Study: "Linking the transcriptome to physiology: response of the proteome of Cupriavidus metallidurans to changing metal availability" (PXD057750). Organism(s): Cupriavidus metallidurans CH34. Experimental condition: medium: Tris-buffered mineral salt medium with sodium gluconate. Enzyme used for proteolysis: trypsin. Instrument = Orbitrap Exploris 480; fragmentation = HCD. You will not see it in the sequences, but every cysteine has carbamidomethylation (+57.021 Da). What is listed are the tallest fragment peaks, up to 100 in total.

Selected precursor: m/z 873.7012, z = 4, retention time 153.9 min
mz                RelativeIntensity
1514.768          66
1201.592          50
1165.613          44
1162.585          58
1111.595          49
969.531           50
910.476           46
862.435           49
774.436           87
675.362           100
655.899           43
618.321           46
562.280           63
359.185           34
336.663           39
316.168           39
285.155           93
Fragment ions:
int LGGG 285.16
int LAM 316.17
y6 562.28
b13 2+ 655.90
y7 675.36
y8 774.44
y11 1162.59
b23 2+ 1165.61
Rank 1: IRKPVIAAVAGYALGGGCELAMMCDIVIAADSAK - tentative, 60%